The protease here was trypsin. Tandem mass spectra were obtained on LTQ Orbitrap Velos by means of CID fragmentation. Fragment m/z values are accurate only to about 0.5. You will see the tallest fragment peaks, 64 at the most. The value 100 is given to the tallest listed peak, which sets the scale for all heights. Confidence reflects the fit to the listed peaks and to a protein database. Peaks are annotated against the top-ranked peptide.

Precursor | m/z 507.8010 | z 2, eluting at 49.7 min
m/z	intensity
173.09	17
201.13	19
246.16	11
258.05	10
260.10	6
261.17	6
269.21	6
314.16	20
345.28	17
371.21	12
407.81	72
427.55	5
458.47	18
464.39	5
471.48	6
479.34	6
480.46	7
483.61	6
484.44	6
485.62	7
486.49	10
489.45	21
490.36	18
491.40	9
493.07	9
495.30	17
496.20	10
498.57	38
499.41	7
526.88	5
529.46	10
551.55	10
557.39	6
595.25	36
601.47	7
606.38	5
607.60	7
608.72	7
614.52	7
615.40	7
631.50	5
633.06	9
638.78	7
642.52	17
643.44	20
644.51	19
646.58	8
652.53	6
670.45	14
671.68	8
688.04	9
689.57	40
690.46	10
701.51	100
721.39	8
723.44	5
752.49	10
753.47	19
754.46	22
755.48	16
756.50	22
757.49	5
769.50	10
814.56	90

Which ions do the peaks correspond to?
* 246.16 = y2 +AR
* 345.28 = y3 +V
* 458.47 = y4 +L
* 529.46 = y5 +A
* 701.51 = y7 +GD
* 814.56 = y8 +I
* 407.81 = y8^2
* 464.39 = y9^2 +L
* 201.13 = b2 +SL
* 314.16 = b3 +I
* 371.21 = b4 +G
* 486.49 = b5 +D
* 557.39 = b6 +A
* 670.45 = b7 +L
* 769.50 = b8 +V
* 652.53 = b7-H2O
* 173.09 = a2
* 498.57 = prec-H2O^2

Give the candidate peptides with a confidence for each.
SLIGDALVAR
ID confidence: firm